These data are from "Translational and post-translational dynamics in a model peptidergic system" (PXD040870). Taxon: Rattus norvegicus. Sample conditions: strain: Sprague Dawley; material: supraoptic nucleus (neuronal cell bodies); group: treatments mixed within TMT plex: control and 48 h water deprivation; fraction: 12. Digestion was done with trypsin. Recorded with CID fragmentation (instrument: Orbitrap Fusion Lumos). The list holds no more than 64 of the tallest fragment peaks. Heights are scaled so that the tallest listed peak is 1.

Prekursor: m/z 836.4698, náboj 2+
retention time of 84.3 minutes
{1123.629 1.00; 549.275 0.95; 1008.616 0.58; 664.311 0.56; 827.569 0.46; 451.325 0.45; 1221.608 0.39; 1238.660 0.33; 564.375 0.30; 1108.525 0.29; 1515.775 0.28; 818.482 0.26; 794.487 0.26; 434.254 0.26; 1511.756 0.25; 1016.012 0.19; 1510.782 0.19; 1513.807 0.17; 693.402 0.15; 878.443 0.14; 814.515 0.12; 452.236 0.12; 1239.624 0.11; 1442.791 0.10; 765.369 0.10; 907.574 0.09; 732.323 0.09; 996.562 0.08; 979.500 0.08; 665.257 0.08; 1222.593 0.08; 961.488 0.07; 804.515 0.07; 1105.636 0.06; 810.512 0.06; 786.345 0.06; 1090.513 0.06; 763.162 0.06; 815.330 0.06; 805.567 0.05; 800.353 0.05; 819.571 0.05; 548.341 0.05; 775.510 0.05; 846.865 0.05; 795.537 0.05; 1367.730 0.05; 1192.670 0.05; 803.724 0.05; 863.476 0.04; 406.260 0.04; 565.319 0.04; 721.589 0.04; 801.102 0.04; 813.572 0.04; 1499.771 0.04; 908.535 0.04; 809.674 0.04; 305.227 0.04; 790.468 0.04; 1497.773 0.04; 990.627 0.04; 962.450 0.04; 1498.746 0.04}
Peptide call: [TMTpro]-EN[Deamidated]DTLTEIK[TMTpro] - near certain
PTMs: a TMTpro tag on the N-terminus, deamidation on N2 and a TMTpro tag on K9; Formula: C60[13C]14H124N12[15N]4O26; Monoisotopic mass: 1670.9224 Da; Precursor mass error: +1.6 ppm; Matched intensity: 58%; Backbone bonds with an ion: 8 of 8; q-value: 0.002; Species: Rattus norvegicus; Order taken from the database: none
Labelled peaks: 1123.63: y7, 549.28: b2, 1008.62: y6, 664.31: b3, 451.33: y1, 1221.61: b8, 1238.66: y8, 1108.53: b7, 794.49: y4, 434.25: b1, 878.44: b5, 765.37: b4, 907.57: y5, 979.50: b6, 1222.59: b8+i, 961.49: b6-H2O, 1105.64: y7-H2O, 1090.51: b7-H2O, 406.26: a1, 990.63: y6-H2O, 962.45: b6-NH3